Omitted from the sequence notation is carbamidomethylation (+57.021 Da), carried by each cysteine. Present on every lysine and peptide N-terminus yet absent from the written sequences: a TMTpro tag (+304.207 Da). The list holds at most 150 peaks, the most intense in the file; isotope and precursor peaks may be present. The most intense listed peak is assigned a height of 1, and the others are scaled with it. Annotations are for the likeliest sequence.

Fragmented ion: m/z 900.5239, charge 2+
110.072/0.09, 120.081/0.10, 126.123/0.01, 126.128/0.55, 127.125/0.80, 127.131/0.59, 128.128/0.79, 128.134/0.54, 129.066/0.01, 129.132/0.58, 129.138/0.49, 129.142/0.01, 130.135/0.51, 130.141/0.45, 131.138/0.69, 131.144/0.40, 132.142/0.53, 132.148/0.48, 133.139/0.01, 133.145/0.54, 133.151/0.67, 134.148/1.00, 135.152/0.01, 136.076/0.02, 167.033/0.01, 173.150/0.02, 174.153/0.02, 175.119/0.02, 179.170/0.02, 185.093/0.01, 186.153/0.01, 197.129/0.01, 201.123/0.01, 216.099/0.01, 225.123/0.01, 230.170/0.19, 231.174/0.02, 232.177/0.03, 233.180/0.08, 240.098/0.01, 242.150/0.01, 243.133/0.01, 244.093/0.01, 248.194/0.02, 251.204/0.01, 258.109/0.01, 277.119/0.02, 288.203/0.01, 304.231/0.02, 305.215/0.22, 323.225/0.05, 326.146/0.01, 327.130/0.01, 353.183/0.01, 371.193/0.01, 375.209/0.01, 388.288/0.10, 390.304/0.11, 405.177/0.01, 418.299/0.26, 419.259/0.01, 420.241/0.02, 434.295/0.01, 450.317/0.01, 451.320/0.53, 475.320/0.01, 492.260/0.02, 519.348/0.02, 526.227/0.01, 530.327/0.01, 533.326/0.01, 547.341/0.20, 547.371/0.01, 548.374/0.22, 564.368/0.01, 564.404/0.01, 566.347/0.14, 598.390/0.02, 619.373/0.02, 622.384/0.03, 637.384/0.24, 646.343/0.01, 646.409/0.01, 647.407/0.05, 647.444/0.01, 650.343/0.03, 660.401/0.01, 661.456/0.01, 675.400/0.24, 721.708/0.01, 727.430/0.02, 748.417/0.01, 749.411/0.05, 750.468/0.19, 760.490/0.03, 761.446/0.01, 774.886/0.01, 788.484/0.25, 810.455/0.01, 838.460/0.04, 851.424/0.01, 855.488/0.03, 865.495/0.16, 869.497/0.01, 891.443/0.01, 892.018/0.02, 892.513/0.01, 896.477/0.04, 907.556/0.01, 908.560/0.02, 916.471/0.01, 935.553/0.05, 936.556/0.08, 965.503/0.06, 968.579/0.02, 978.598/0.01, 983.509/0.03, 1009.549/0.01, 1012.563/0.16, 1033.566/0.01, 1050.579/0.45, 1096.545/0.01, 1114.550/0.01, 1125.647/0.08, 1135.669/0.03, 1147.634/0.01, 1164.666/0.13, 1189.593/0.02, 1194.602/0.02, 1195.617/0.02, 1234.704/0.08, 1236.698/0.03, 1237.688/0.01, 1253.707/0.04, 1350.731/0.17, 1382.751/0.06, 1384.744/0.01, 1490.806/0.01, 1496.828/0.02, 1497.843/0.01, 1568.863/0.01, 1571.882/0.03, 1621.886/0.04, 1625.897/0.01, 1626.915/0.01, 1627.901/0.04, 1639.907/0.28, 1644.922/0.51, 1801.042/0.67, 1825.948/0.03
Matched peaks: y1 +K = 451.320, y2 +D = 566.347, y3 +A = 637.384, y4 +I = 750.468, y5 +D = 865.495, y6 +F = 1012.563, y7 +L = 1125.647, y8 +Q = 1253.707, y9 +E = 1382.751, b1 +L = 418.299, b2 +E = 547.341, b3 +Q = 675.400, b4 +L = 788.484, b5 +F = 935.553, b6 +D = 1050.579, b8 +IA = 1234.704, y1-NH3 = 434.295, y3-H2O = 619.373, a1 = 390.304, a2 = 519.348, a3 = 647.407, a4 = 760.490, a5 = 907.556, p-NH3++ = 892.018, internal-EQ-H2O = 240.098, internal-QL = 242.150, internal-EQ = 258.109, internal-EQL-H2O = 353.183, internal-EQL = 371.193, Imm-F = 120.081, whole tag = 305.215, tag reporter = 126.123, tag reporter = 126.128, tag reporter = 127.125, tag reporter = 127.131, tag reporter = 128.128, tag reporter = 128.134, tag reporter = 129.132, tag reporter = 129.138, tag reporter = 129.142, tag reporter = 130.135, tag reporter = 130.141, tag reporter = 131.138, tag reporter = 131.144, tag reporter = 132.142, tag reporter = 132.148, tag reporter = 133.139, tag reporter = 133.145, tag reporter = 133.151, tag reporter = 134.148, tag reporter = 135.152, p-NH3++ iso1 = 892.513
Interpretation: LEQLFDIADK
Reliability: very high
Formula: C70[13C]14H136N14[15N]4O24
Precursor mass error: +0.4 ppm
Matched intensity: 77%
Cleavages seen: 9 of 9
Source protein: 2',3'-cyclic-nucleotide 3'-phosphodiesterase (CNP, A0A9F2PNB9)
Protein positions: 129-138
Precursor neutral mass: 1799.033 Da
Residues whose order the peaks leave open: none

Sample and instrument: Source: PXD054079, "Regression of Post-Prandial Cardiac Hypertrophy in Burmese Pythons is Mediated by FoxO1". The sample was obtained from Python bivittatus. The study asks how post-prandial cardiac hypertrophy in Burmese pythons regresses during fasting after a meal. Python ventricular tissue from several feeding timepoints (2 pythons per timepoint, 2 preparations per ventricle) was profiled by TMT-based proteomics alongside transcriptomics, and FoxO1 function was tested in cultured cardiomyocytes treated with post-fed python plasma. Conditions of this sample: material: heart ventricle tissue; mixed: pooled feeding timepoints (TMT multiplex). Digestion of the proteins employed trypsin. The peptides were measured on Q Exactive HF-X. Peaks come from MaxQuant's processed lists, in which most multiply charged fragments are given as 1+.